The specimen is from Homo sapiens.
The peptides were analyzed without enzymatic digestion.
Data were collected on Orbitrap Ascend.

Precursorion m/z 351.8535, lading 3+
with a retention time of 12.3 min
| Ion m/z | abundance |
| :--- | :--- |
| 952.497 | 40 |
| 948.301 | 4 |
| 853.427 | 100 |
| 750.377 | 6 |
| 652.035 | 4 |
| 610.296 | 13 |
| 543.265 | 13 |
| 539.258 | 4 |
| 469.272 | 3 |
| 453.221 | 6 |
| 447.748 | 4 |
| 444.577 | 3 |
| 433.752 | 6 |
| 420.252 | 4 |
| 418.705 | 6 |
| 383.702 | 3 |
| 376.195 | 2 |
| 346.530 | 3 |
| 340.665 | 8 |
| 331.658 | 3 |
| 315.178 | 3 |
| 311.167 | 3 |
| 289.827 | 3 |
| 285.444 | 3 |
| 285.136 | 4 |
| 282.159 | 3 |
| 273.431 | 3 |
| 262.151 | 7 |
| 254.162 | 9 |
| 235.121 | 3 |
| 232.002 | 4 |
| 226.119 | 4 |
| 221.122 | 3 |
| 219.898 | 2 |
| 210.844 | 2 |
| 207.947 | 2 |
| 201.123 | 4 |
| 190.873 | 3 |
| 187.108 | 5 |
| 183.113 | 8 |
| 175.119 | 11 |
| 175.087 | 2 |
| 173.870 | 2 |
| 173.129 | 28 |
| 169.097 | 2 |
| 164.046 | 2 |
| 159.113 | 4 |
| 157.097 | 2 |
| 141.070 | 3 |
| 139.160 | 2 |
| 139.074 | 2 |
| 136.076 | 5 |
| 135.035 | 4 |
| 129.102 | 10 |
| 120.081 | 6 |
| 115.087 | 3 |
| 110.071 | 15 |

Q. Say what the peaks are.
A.
mz,ion
853.427,y(7)+
952.497,y(8)+
173.129,a(2)+
610.296,y(5)+
175.119,y(1)+
183.113,b(2)-H2O+
262.151,y(2)+
418.705,y(7)-NH3++
136.076,imm. Y
187.108,internal VS
201.123,b(2)+
539.258,y(4)+
159.113,internal VS-CO
315.178,internal SRA
383.702,y(6)++
169.097,internal VS-H2O
376.195,y(3)+

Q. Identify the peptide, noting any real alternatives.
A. TVSRAYNSR, probability 99%

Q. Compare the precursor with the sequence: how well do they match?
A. m/z calculated: 351.8527. Resulting error: +2.2 ppm.